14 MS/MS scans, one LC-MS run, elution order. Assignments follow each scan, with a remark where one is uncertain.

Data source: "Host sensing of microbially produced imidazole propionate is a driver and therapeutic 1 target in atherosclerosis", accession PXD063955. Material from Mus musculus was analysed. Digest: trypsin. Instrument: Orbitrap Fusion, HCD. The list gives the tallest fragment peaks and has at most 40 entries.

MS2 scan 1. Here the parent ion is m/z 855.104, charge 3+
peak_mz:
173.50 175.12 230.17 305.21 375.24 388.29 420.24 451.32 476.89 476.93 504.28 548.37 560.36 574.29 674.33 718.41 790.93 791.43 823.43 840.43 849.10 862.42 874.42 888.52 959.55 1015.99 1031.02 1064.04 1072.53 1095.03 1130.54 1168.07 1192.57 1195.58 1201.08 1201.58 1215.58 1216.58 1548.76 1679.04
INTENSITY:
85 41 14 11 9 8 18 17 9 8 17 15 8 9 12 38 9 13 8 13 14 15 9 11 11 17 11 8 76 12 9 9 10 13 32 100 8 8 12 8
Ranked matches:
- (+304.21)-DLGQVAAQEAEREGATEETVR | secure, 99%
Intensity explained: 42% | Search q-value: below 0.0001 | Neutral mass: 2562.290 Da | Residues the ladder does not order: G3-Q4, V5-A6, Q8-E9, A10-E11, R12-E13, G14-E17, T19-V20
Peak labels: y1 175.12, y3 375.24, y4 504.28, y8 862.42, y10++ 574.29, y12++ 674.33, y19++ 1015.99, y20++ 1072.53, b1 420.24, b4 718.41, b6 888.52, b7 959.55, b18++ 1095.03, y10-NH3 1130.54, prec-H2O+++ 849.10, intact tag 305.21

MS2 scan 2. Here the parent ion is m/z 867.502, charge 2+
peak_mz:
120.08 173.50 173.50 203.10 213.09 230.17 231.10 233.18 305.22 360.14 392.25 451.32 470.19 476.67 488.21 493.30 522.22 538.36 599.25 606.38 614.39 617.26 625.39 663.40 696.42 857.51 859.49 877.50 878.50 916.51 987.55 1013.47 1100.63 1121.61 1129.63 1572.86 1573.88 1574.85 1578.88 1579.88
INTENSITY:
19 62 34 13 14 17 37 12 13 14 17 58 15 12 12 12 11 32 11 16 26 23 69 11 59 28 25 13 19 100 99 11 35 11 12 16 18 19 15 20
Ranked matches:
- (+304.21)-STIGVDGSVYK(+304.21) | secure, 99%
Intensity explained: 36% | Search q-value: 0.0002 | Neutral mass: 1732.989 Da | Residues the ladder does not order: V5-D6, G7-V9
Peak labels: y1 451.32, y2 614.39, y5 857.51, b1 392.25, b2 493.30, b3 606.38, b4 663.40, b6 877.50, y3-NH3 696.42, b6-H2O 859.49, b7-H2O 916.51, intact tag 305.22

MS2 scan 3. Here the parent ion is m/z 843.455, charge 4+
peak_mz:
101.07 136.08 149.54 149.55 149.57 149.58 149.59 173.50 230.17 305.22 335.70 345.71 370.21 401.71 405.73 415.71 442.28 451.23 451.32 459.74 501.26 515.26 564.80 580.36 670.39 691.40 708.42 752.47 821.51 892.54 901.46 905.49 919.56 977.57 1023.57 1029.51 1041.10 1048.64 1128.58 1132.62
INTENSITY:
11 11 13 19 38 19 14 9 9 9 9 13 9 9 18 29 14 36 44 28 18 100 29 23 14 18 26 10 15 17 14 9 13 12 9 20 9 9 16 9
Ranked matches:
- (+304.21)-HIDC(+57.02)AQVYQNEK(+304.21)EVGVALQEK(+304.21) | probable, 90%
Intensity explained: 65% | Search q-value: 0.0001 | Neutral mass: 3369.791 Da | Residues the ladder does not order: I2-D3, Y8-N10, E11-V14, G15-V16
Peak labels: y1 451.32, y2 580.36, y3 708.42, y4 821.51, y5 892.54, y7 1048.64, y11++ 919.56, b1 442.28, b3 670.39, b3++ 335.70, b4++ 415.71, b5 901.46, b5++ 451.23, b6 1029.51, b6++ 515.26, b7 1128.58, b7++ 564.80, y3-NH3 691.40, y3-H2O++ 345.71, imm(Q) 101.07, imm(Y) 136.08, intact tag 305.22

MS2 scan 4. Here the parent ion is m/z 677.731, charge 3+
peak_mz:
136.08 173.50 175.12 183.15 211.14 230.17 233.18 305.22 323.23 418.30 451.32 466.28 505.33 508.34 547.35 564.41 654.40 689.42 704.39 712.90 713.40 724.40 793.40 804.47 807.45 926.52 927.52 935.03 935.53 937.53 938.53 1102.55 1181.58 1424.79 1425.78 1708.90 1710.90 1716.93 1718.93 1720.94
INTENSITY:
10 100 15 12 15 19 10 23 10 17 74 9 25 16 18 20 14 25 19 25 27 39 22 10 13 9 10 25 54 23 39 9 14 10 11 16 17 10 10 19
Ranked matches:
- (+304.21)-IK(+304.21)NEVDSTLTFR | probable, 90%
Intensity explained: 18% | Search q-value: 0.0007 | Neutral mass: 2030.171 Da | Residues the ladder does not order: N3-E4, V5-D6, S7-F11
Peak labels: y1 175.12, y6 724.40, y10 1181.58, y11++ 807.45, b1 418.30, b4++ 547.35, b6++ 654.40, intact tag 305.22

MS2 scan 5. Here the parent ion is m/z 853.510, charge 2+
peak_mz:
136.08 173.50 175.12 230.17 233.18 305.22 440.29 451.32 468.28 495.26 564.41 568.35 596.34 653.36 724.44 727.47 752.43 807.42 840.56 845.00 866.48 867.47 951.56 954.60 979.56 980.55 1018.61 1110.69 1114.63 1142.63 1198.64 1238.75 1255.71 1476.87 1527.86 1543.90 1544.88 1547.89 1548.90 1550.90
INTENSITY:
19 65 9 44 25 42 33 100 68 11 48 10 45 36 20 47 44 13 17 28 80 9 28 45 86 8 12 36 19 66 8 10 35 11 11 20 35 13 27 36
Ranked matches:
- (+304.21)-YQGVNLYIK(+304.21) | secure, 99%
Intensity explained: 73% | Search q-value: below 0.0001 | Neutral mass: 1705.005 Da | Residues the ladder does not order: none
Peak labels: y1 451.32, y2 564.41, y3 727.47, y4 840.56, y5 954.60, y7 1110.69, y8 1238.75, b1 468.28, b2 596.34, b3 653.36, b4 752.43, b5 866.48, b6 979.56, b7 1142.63, b8 1255.71, a1 440.29, a2 568.35, a4 724.44, a6 951.56, a7 1114.63, prec-NH3++ 845.00, imm(Y) 136.08, intact tag 305.22

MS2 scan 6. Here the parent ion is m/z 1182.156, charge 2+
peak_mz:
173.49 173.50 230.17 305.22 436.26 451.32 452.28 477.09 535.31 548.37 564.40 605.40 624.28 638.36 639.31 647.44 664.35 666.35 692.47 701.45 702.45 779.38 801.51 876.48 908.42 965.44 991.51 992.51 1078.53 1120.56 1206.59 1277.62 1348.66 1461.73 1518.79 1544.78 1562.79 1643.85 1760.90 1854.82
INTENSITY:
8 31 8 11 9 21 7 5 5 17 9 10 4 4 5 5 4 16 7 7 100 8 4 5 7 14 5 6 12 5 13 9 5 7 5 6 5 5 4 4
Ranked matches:
- (+304.21)-TEEDEGLQAALTVPGPK(+304.21) | secure, 99%
Intensity explained: 62% | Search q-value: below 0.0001 | Neutral mass: 2362.297 Da | Residues the ladder does not order: T1-E2
Peak labels: y1 451.32, y2 548.37, y3 605.40, y4 702.45, y5 801.51, b2 535.31, b3 664.35, b4 779.38, b5 908.42, b6 965.44, b7 1078.53, b8 1206.59, b9 1277.62, b10 1348.66, b11 1461.73, b12 1562.79, b12-H2O 1544.78, b13-H2O 1643.85, intact tag 305.22

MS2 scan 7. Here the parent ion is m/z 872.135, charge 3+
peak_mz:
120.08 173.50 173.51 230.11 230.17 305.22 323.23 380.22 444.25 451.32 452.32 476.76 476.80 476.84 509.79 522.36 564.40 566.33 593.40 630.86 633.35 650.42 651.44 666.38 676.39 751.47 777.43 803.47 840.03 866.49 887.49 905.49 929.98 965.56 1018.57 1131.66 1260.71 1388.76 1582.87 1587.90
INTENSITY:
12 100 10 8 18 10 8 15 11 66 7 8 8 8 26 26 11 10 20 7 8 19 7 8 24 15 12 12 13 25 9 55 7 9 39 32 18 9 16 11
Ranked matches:
- (+304.21)-ELETQLLEQC(+57.02)TVDTGAAK(+304.21) | secure, 99%
Intensity explained: 54% | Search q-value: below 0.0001 | Neutral mass: 2613.383 Da | Residues the ladder does not order: E1-E3, C10-T11
Peak labels: y1 451.32, y2 522.36, y3 593.40, y4 650.42, y5 751.47, y6 866.49, y7 965.56, b3 676.39, b4 777.43, b5 905.49, b6 1018.57, b7 1131.66, b8 1260.71, b9 1388.76, b5-H2O 887.49, internal TQ 230.11, intact tag 305.22

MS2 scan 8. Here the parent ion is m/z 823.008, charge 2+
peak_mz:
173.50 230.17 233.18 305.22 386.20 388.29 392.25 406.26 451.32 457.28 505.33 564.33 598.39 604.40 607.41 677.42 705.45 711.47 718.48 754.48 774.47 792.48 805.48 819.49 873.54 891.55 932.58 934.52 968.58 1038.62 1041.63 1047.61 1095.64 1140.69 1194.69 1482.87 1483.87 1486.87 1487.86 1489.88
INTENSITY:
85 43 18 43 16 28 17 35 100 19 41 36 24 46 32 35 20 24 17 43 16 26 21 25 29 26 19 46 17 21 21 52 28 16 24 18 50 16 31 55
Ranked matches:
- (+304.21)-TVVTSVFGVK(+304.21) | probable, 90%
Intensity explained: 43% | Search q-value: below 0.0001 | Neutral mass: 1644.001 Da | Residues the ladder does not order: none
Peak labels: y1 451.32, y3 607.41, y4 754.48, y7 1041.63, y8 1140.69, b1 406.26, b2 505.33, b3 604.40, b4 705.45, b5 792.48, b6 891.55, b7 1038.62, b8 1095.64, b5-H2O 774.47, b6-H2O 873.54, intact tag 305.22

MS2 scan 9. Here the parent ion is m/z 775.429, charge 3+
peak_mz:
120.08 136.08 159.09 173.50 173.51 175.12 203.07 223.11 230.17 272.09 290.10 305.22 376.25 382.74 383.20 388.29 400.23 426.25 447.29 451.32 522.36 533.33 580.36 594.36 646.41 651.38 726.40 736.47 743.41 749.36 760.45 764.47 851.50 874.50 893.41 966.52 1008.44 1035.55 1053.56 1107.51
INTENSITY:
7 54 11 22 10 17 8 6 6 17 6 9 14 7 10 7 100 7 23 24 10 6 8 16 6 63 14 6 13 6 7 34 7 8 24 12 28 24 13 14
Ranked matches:
- (+304.21)-DLLNNVASDEANLEAK(+304.21) | probable, 90%
Intensity explained: 9% | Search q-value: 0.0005 | Neutral mass: 2323.265 Da | Residues the ladder does not order: D1-L2, V6-E14
Peak labels: y1 451.32, y2 522.36, b2 533.33, b3 646.41, b5 874.50, intact tag 305.22
Probably mixed in: (+304.21)-AAFGISDSYVDGSSFDPQR [z=3] - y1 175.12, y3 400.23, b2 447.29, b3 594.36, b4 651.38, y6 749.36, b5 764.47, b6 851.50, y8 893.41, b7 966.52, y9 1008.44, b8 1053.56, y10 1107.51

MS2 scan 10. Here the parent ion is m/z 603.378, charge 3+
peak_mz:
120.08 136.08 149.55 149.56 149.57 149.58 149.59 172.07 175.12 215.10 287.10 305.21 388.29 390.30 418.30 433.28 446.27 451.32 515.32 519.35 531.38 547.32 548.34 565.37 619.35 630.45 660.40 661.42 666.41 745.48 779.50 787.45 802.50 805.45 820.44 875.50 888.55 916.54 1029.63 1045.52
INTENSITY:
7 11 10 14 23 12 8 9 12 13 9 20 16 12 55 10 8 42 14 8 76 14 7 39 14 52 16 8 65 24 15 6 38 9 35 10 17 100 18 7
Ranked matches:
- (+304.21)-LIVDGNLLTNK(+304.21) | secure, 99%
Intensity explained: 69% | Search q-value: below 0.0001 | Neutral mass: 1807.112 Da | Residues the ladder does not order: none
Peak labels: y1 451.32, y2 565.37, y3 666.41, y4 779.50, b1 418.30, b2 531.38, b3 630.45, b4 745.48, b5 802.50, b6 916.54, b7 1029.63, y2-NH3 548.34, a1 390.30, a6 888.55, internal GN 172.07, internal VD 215.10, internal DGN 287.10, intact tag 305.21

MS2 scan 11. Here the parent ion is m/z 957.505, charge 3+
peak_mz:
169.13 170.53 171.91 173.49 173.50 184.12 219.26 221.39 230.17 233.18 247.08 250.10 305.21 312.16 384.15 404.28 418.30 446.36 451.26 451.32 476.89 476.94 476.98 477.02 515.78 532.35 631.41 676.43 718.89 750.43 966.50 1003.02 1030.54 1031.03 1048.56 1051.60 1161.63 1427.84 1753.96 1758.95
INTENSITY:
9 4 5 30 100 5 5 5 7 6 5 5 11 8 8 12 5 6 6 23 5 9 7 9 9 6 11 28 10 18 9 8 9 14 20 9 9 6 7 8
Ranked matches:
- (+304.21)-NLVGSGSEIQFLSEAQDDPQK(+304.21) | probable, 90%
Intensity explained: 25% | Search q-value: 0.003 | Neutral mass: 2869.493 Da | Residues the ladder does not order: N1-L2, G4-E8, Q10-D18, P19-Q20
Peak labels: y1 451.32, y3 676.43, b2 532.35, b3 631.41, b8 1048.56, b9 1161.63, b8-H2O 1030.54, intact tag 305.21

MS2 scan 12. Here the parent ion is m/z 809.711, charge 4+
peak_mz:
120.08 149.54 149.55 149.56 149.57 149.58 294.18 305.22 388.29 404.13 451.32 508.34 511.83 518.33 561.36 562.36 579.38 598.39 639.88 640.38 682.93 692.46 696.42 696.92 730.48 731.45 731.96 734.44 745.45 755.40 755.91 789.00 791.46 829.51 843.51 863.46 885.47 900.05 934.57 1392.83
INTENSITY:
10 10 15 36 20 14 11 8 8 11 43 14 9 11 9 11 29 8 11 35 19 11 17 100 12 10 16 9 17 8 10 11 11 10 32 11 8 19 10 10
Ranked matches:
- (+304.21)-ALK(+304.21)DENLPPVIC(+57.02)QDVENLQK(+304.21) | probable, 90%
Intensity explained: 50% | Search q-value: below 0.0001 | Neutral mass: 3234.815 Da | Residues the ladder does not order: A1-N6, P9-V10, C12-N17
Peak labels: y1 451.32, y2 579.38, y3 692.46, b6++ 640.38, b7 1392.83, b7++ 696.92, b8++ 745.45, b10++ 843.51, b11++ 900.05, y2-NH3 562.36, internal PPV 294.18, internal C(+57.02)QD 404.13, intact tag 305.22

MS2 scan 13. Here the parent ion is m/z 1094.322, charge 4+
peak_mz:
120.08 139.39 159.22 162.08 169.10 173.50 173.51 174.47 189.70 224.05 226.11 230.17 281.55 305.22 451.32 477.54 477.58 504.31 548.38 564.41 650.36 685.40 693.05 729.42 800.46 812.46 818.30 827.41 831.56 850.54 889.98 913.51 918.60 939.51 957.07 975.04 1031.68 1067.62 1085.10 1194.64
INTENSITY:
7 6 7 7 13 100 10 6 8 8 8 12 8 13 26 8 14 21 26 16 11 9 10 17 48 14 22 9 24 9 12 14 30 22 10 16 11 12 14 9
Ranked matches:
- (+304.21)-AQPGAAPGLYQQSAEGSSGQSTATNSQSYTIISPAVLK(+304.21) | uncertain, 60%
- other | uncertain, 40%
Neutral mass: 4373.259 Da
Peak labels: y1 451.32, y2 564.41, y5 831.56, y6 918.60, y7 1031.68, b2 504.31, b5 729.42, b6 800.46, b9 1067.62, intact tag 305.22

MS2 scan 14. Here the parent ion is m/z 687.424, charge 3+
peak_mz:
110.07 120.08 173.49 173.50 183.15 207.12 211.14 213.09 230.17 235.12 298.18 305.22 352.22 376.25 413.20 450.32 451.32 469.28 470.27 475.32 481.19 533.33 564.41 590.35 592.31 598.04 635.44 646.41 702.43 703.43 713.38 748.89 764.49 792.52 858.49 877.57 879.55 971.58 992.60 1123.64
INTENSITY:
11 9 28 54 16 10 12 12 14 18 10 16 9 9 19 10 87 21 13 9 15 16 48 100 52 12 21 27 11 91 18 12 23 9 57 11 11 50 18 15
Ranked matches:
- (+304.21)-LDLPDLPLSDLLK(+304.21) | secure, 99%
Intensity explained: 35% | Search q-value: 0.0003 | Neutral mass: 2059.250 Da | Residues the ladder does not order: L1-D2, P4-D5, P7-L8, D10-L11
Peak labels: y1 451.32, y2 564.41, y4 792.52, y5 879.55, b2 533.33, b3 646.41, b5 858.49, b6 971.58, internal PLS 298.18, internal PLSD 413.20, intact tag 305.22
Probably mixed in: (+304.21)-AVDIPHMDIEALK(+304.21) [z=3] - b2 475.32, b3 590.35, y3 635.44, b4 703.43, y4 764.49, y5 877.57, y6 992.60, y7 1123.64